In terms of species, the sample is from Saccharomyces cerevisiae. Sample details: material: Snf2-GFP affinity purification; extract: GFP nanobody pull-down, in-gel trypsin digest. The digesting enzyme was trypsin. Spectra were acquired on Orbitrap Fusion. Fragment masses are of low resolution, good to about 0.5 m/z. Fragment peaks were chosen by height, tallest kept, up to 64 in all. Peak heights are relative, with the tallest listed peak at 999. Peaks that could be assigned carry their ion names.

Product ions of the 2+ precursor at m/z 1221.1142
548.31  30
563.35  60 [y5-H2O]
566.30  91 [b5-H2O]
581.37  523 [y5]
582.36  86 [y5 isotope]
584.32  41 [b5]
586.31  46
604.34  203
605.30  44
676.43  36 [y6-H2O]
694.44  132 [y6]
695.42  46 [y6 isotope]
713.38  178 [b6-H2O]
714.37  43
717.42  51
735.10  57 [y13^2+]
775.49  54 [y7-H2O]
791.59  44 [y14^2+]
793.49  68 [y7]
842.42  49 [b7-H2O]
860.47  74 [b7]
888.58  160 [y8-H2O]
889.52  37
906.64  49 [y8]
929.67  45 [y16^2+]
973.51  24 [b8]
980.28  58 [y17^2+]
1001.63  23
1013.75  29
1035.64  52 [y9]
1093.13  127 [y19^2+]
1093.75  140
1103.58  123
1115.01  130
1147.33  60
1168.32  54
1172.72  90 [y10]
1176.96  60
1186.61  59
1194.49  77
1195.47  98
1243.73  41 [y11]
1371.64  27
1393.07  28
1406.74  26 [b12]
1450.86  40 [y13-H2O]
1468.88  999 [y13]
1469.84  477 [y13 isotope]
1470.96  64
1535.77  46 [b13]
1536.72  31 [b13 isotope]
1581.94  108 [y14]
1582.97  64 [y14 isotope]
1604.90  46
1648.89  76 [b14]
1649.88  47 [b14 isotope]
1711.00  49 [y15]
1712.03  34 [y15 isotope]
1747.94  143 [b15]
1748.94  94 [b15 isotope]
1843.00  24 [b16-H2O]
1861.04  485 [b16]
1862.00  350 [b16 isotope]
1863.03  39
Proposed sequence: (fo)-VEPETFEIPQAHEIVIPSYSK 0.85
Mods: formylation on the N-terminus; Molecular formula: C112H169N25O36; Explained intensity: 78%; Bonds covered: 13 of 20; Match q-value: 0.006; Species: Saccharomyces cerevisiae; Order not fixed by the main ion series: V1-E2, P3-E4, P9-Q10, P17-K21